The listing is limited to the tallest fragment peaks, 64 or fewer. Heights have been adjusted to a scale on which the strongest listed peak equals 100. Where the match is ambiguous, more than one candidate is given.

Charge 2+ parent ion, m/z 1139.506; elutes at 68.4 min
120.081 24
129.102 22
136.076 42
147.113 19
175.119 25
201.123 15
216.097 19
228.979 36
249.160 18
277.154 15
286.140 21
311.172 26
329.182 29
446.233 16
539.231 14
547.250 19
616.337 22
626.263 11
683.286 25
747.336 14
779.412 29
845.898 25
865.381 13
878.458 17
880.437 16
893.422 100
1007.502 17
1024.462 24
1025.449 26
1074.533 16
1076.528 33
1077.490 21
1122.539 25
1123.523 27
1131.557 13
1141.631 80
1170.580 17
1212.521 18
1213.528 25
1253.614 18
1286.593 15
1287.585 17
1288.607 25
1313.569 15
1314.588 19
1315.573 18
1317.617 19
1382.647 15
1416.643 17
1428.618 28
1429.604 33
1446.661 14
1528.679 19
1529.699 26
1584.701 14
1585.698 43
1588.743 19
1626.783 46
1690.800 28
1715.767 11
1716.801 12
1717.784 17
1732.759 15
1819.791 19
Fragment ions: 147.113 is y1 +K, 539.231 is y4 +C(cam)TM, 626.263 is y5 +S, 683.286 is y6 +G, 893.422 is y8 +PL, 1024.462 is y9 +M, 1212.521 is y11 +GM, 1313.569 is y12 +T, 1428.618 is y13 +D, 1584.701 is y15 +GV, 201.123 is b2 +LS, 329.182 is b3 +Q, 547.250 is b5 +MS, 1123.523 is b11, 129.102 is y1-H2O, 311.172 is b3-H2O, 120.081 is immonium F, 1213.528 is y11+i
Top candidate: LSQMSFGVDTGMMPLGSC(cam)TMK, probability 0.99
Calculated mass: 2276.9972 Da
Share of listed intensity explained: 31%

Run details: The enzyme used for digestion was trypsin. Spectra were recorded on Orbitrap Exploris 480 using HCD fragmentation.